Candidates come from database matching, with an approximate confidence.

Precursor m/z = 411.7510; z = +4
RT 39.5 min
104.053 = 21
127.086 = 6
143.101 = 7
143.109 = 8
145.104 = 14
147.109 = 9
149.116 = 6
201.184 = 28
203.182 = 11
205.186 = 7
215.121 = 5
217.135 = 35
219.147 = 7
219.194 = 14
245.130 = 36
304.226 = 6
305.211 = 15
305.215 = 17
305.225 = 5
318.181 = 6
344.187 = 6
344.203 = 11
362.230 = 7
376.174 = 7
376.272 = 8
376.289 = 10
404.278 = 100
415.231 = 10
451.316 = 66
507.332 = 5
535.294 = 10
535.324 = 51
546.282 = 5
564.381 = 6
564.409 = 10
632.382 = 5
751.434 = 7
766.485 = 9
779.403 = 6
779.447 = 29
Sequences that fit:
1. (+304.21)-VMPFVAMIK(+304.21) | very strong, 99%
Mods: an iTRAQ 8-plex tag on the N-terminus and an iTRAQ 8-plex tag on K9
Formula: C63[13C]14H130N16[15N]2O16S2
Calculated monoisotopic mass: 1642.9764 Da
Error: -0.9 ppm
Matched intensity: 65%
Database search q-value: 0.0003
Protein's organism: Felis catus
Observed mass: 1642.975 Da
Stretches of unproven order: A6-M7
Fragment ions: 451.316 y1 | 564.409 y2 | 766.485 y4 | 404.278 b1 | 535.324 b2 | 632.382 b3 | 779.447 b4 | 376.289 a1 | 507.332 a2 | 217.135 int PF-CO | 245.130 int PF | 318.181 int FVA | 376.174 int MPF | 104.053 imm M | 305.215 cleaved tag

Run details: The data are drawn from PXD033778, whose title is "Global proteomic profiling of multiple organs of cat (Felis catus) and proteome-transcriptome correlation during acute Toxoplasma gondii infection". Organism: Felis catus. Conditions of this sample: time: 7 days post-infection. Enzyme: trypsin. Analysis was carried out on TripleTOF 5600.